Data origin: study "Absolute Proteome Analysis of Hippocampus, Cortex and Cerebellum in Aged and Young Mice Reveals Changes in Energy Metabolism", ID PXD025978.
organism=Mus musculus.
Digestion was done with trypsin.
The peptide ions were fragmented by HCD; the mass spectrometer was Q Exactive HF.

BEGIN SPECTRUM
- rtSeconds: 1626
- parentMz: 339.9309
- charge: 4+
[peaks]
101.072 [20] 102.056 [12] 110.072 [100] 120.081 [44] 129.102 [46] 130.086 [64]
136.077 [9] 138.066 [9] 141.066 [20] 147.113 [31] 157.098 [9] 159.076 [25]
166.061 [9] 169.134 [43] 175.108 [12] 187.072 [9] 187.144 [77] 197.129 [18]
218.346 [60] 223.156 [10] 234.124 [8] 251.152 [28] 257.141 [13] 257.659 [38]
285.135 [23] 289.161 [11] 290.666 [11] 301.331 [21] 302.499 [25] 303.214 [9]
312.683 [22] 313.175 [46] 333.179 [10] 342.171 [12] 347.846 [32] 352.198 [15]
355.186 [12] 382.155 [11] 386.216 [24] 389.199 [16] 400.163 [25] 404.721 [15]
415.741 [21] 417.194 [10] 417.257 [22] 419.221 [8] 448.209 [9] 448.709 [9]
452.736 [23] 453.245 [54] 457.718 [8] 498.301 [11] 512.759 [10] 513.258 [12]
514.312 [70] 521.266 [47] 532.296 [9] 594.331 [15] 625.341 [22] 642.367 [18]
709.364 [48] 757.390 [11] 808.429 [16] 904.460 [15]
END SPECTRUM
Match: TTLHFDQPNRK [confident, 99%]
Modified residues: none
Theoretical neutral mass: 1355.6946 Da
Mass error: -0.1 ppm
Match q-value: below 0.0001
Neutral mass: 1355.694 Da
Residues the ladder does not order: T2-L3
Ion assignments:
m/z 101.072: Imm-Q
m/z 110.072: Imm-H
m/z 120.081: Imm-F
m/z 129.102: y1-H2O
m/z 130.086: y1-NH3
m/z 147.113: y1
m/z 175.108: a2
m/z 223.156: internal LH-CO
m/z 251.152: internal LH
m/z 257.141: internal HF-CO
m/z 257.659: y4^2
m/z 285.135: internal HF
m/z 303.214: y2
m/z 313.175: y5-NH3^2
m/z 347.846: y8^3
m/z 352.198: internal TLH
m/z 400.163: internal HFD
m/z 417.257: y3
m/z 419.221: y10^3
m/z 452.736: y7^2
m/z 453.245: b4
m/z 512.759: y8-NH3^2
m/z 513.258: y8-NH3^2 iso1
m/z 514.312: y4
m/z 521.266: y8^2
m/z 625.341: y5-NH3
m/z 642.367: y5
m/z 757.390: y6
m/z 904.460: y7